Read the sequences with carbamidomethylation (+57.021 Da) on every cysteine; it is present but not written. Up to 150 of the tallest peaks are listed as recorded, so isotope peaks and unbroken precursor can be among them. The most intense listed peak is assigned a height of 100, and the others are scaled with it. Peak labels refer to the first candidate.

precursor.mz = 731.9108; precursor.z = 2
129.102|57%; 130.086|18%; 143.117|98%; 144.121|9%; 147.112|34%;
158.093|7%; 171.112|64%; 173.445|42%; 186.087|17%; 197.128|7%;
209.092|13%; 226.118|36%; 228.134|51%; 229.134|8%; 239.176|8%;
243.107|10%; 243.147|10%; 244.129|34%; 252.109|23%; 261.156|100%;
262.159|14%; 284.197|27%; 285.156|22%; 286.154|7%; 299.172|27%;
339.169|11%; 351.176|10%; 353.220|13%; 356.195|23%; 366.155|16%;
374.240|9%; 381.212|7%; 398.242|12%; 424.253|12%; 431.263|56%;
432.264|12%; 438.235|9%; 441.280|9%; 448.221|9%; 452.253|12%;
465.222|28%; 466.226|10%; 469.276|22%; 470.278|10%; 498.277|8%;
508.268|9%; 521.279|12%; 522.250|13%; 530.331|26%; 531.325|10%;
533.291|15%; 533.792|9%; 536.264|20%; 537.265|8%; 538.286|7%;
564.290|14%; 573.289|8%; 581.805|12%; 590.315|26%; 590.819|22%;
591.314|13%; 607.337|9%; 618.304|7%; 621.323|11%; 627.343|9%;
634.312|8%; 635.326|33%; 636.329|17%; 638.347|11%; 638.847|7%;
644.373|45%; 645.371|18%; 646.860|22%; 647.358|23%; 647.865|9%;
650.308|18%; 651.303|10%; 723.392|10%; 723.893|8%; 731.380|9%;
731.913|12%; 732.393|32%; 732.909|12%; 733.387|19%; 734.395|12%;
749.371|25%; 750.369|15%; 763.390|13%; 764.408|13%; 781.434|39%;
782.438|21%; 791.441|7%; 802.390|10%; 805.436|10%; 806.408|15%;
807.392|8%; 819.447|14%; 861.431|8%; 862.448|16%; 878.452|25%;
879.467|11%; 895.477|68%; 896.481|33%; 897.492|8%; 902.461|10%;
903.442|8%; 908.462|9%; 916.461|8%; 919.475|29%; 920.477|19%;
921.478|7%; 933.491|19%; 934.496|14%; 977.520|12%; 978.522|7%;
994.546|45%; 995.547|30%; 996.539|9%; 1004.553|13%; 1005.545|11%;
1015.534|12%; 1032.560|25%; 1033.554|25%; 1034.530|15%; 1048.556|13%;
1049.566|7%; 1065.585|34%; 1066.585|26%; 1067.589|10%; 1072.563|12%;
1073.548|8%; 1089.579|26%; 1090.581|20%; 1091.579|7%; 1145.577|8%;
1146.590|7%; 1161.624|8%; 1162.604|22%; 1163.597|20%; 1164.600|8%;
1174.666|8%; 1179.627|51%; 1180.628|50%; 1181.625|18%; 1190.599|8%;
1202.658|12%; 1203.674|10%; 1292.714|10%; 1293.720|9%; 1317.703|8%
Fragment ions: y1 +K at 147.11, y2 +N at 261.16, y3 +I at 374.24, y4 +G at 431.26, y5 +V at 530.33, y6 +N at 644.37, y7 +H at 781.43, y8 +N at 895.48, y9 +V at 994.55, y10 +A at 1065.59, y10^2 at 533.29, y11 +N at 1179.63, y11^2 at 590.32, y12 +I at 1292.71, y12^2 at 646.86, b2 +GI at 171.11, b3 +I at 284.20, b4 +N at 398.24, b5 +A at 469.28, b8 +VNH at 819.45, b9 +N at 933.49, b10 +V at 1032.56, b11 +G at 1089.58, b12 +I at 1202.66, y1-H2O at 129.10, y1-NH3 at 130.09, y2-H2O at 243.15, y2-NH3 at 244.13, y6-NH3 at 627.34, y7-NH3 at 764.41, y8-NH3 at 878.45, y9-NH3 at 977.52, y10-NH3 at 1048.56, y11-NH3 at 1162.60, y11-NH3^2 at 581.81, y12-NH3^2 at 638.35, b4-NH3 at 381.21, b5-NH3 at 452.25, b9-NH3 at 916.46, b10-NH3 at 1015.53, b10-NH3^2 at 508.27, b11-NH3 at 1072.56, a2 at 143.12, a5 at 441.28, a12 at 1174.67, prec-NH3^2 at 723.39, prec^2 at 731.91, int(NA-CO) at 158.09, int(NA) at 186.09, int(IN) at 228.13, int(NH) at 252.11, int(NAV) at 285.16, int(INA) at 299.17, int(VNH) at 351.18, int(NHN) at 366.16, int(VNHN) at 465.22, a2 13C at 144.12, y2 13C at 262.16, y4 13C at 432.26, int(VNHN) 13C at 466.23, b5 13C at 470.28, y10^2 13C at 533.79, y11^2 13C at 590.82, y12-NH3^2 13C at 638.85, y6 13C at 645.37, y12^2 13C at 647.36, y12^2 13C2 at 647.87, prec-NH3^2 13C at 723.89, y7 13C at 782.44, y8 13C at 896.48, y8 13C2 at 897.49, b9 13C at 934.50, y9-NH3 13C at 978.52, y9 13C at 995.55, y10-NH3 13C at 1049.57, y10 13C at 1066.59, y10 13C2 at 1067.59, b11 13C at 1090.58, b11 13C2 at 1091.58, y11 13C at 1180.63, y11 13C2 at 1181.63, y12 13C at 1293.72
Candidates, best first:
1. GIINAVNHNVGINK | 99%
Chemical formula: C63H107N21O19 | Calculated mass: 1461.8052 Da | Share of listed intensity explained: 67% | Backbone bonds with an ion: 12 of 13 | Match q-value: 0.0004 | Precursor neutral mass: 1461.807 Da

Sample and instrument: Sample from Fusobacterium nucleatum subsp. nucleatum ATCC 23726. Sample details: strain: ATCC 23726. Enzyme used for proteolysis: trypsin. Acquired on Orbitrap Fusion with HCD.